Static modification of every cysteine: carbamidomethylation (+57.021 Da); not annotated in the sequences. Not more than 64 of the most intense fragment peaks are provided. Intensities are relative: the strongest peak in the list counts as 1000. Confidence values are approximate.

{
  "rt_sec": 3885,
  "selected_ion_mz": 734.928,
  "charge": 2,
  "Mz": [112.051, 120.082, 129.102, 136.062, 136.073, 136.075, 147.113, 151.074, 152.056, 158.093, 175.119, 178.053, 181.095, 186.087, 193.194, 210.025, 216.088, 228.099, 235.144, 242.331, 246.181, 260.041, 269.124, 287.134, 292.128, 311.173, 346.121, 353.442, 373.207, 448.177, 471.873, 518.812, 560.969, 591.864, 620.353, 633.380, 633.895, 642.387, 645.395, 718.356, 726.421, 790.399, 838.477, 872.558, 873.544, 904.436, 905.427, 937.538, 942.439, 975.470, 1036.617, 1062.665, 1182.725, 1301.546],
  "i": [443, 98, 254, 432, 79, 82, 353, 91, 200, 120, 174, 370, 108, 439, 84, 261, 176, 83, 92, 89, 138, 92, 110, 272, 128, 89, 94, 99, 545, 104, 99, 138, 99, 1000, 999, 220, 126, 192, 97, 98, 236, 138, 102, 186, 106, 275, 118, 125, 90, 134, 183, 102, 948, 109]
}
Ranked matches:
1) NATPGGVVKKGDVVK (0.90)
Modified residues: none | Share of listed intensity explained: 40% | Bond coverage: 6 of 14 | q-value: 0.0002 | Stretches of unproven order: N1-A2, P4-V7, V8-K9, K10-V13
Annotated peaks: 129.10 = y1-H2O; 147.11 = y1; 158.09 = a2; 186.09 = b2; 246.18 = y2; 269.12 = b3-H2O; 287.13 = b3; 311.17 = internal-PGGV; 591.86 = y12²⁺; 633.38 = y13-H2O²⁺; 642.39 = y13²⁺; 645.40 = y6; 726.42 = prec-NH3²⁺; 872.56 = y8; 1182.73 = y12

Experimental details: Sampled organism(s): Staphylococcus aureus. Experimental condition: material: cytoplasmic proteins; method: label-free nanoLC-MS/MS. Enzyme: trypsin.